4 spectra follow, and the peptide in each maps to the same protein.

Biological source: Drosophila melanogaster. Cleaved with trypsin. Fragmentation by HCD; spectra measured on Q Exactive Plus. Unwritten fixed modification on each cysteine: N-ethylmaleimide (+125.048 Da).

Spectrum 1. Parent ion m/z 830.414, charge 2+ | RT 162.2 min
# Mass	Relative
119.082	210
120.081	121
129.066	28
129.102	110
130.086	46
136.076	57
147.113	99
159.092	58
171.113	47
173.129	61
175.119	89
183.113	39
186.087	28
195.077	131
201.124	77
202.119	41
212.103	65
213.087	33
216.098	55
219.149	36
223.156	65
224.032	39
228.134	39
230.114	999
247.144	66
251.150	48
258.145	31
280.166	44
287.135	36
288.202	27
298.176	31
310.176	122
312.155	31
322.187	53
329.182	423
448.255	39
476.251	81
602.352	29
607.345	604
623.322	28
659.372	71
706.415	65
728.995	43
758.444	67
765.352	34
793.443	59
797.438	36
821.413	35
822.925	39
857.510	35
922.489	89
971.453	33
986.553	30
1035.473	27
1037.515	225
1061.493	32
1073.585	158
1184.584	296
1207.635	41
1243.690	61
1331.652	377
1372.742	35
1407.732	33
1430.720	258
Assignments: 147.113 y1 | 310.176 y2 | 607.345 y5 | 706.415 y6 | 793.443 y7 | 922.489 y8 | 1037.515 y9 | 1184.584 y10 | 1331.652 y11 | 1430.720 y12 | 230.114 b2 | 329.182 b3 | 476.251 b4 | 623.322 b5 | 129.102 y1-H2O | 130.086 y1-NH3 | 212.103 b2-H2O | 213.087 b2-NH3 | 312.155 b3-NH3 | 1035.473 b9-H2O | 202.119 a2 | 448.255 a4 | 821.413 parent-H2O 2+ | 173.129 int. TV-CO | 183.113 int. TV-H2O | 201.124 int. TV | 219.149 int. VF-CO | 228.134 int. QV | 247.144 int. VF | 280.166 int. VPT-H2O | 298.176 int. VPT | 120.081 imm(F) | 136.076 imm(Y)
Assignment: TQVFFDESVPTVYK (near certain)

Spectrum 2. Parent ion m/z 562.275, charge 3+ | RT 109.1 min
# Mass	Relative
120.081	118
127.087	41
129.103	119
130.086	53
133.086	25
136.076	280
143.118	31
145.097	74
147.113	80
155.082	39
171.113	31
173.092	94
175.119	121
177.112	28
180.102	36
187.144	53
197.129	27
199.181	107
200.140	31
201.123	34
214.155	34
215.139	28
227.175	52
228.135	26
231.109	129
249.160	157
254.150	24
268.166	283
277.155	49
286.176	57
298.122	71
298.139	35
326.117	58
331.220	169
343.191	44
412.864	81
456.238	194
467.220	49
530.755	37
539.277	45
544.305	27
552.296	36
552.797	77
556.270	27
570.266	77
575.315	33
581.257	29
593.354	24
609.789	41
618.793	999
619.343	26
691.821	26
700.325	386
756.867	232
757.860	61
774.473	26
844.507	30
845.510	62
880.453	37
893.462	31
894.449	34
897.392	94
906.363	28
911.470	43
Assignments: 175.119 y1 | 331.220 y2 | 343.191 y6 2+ | 911.470 y8 | 456.238 y8 2+ | 570.266 y9 2+ | 618.793 y10 2+ | 700.325 y11 2+ | 467.220 y11 3+ | 756.867 y12 2+ | 173.092 b2 | 286.176 b3 | 893.462 y8-H2O | 894.449 y8-NH3 | 609.789 y10-H2O 2+ | 155.082 b2-H2O | 268.166 b3-H2O | 145.097 a2 | 556.270 parent-H2O 3+ | 187.144 int. TL-CO | 197.129 int. TL-H2O | 215.139 int. TL | 249.160 int. LY-CO | 277.155 int. LY | 298.122 int. PC-CO | 298.139 int. PEA | 326.117 int. PC | 581.257 int. PEAPAD | 136.076 imm(Y)
Assignment: ATLYPCPEAPADRR (near certain)

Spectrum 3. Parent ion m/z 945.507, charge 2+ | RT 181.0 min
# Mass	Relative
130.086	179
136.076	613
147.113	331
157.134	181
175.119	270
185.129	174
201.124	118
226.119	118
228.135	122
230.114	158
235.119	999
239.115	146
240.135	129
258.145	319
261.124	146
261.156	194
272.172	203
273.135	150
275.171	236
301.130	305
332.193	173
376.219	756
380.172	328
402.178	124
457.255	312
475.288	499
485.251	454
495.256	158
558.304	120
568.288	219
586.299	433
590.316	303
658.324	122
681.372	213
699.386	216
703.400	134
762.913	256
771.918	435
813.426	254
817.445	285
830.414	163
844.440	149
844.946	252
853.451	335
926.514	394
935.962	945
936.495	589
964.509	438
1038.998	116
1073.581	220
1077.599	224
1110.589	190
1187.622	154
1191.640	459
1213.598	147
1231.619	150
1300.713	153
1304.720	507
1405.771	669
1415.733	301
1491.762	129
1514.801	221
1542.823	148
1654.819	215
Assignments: 147.113 y1 | 275.171 y2 | 376.219 y3 | 475.288 y4 | 590.316 y5 | 703.400 y6 | 817.445 y7 | 964.509 y8 | 1077.599 y9 | 1191.640 y10 | 1304.720 y11 | 1405.771 y12 | 1542.823 y13 | 771.918 y13 2+ | 853.451 y14 2+ | 185.129 b2 | 485.251 b4 | 586.299 b5 | 699.386 b6 | 813.426 b7 | 926.514 b8 | 1073.581 b9 | 1187.622 b10 | 1300.713 b11 | 1415.733 b12 | 1514.801 b13 | 130.086 y1-NH3 | 258.145 y2-NH3 | 762.913 y13-H2O 2+ | 844.440 y14-H2O 2+ | 568.288 b5-H2O | 681.372 b6-H2O | 157.134 a2 | 457.255 a4 | 558.304 a5 | 201.124 int. VT | 228.135 int. LN | 230.114 int. TQ | 239.115 int. HT | 273.135 int. YH-CO | 301.130 int. YH | 402.178 int. YHT | 136.076 imm(Y) | 844.946 y14-H2O 2+ iso1
Assignment: AIYHTLNLFNLDVTQK (near certain)

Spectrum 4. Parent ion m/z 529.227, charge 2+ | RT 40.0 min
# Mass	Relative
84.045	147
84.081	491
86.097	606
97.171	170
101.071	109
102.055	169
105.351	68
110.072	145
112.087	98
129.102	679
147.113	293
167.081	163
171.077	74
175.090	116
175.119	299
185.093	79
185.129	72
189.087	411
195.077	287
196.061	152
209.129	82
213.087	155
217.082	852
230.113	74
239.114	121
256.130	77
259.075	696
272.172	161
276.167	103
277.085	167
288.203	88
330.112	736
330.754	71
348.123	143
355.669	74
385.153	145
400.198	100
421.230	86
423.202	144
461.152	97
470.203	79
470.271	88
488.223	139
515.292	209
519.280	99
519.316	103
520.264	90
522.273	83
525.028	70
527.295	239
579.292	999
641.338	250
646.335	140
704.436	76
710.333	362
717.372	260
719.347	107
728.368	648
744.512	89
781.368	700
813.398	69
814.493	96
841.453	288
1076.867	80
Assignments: 175.119 y1 | 276.167 y2 | 423.202 y3 | 522.273 y4 | 579.292 y5 | 710.333 y6 | 355.669 y6 2+ | 781.368 y7 | 277.085 b2 | 348.123 b3 | 515.292 y5-CH4SO | 646.335 y6-CH4SO | 717.372 y7-CH4SO | 213.087 b2-CH4SO | 259.075 b2-H2O | 330.112 b3-H2O | 461.152 b4-H2O | 102.055 a1 | 84.045 imm(E-H2O) | 112.087 imm(R-NH3)
Assignment: EM[+15.9949]AMGVM[+15.9949]TR (near certain)
Probable co-eluting peptide: SELSNGPTPR, 2+, precursor 529.27. Ions: 217.082 b2 | 272.172 y2 | 470.271 y4 | 527.295 y5 | 641.338 y6 | 728.368 y7 | 841.453 y8

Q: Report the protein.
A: V-type proton ATPase subunit a (Vha100-1, Q9XZ10).

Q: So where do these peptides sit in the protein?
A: TQVFFDESVPTVYK (135-148), ATLYPCPEAPADRR (267-280), EMAMGVMTR (281-289), AIYHTLNLFNLDVTQK (327-342).

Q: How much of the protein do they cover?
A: covered=53; length=855 residues; coverage=6%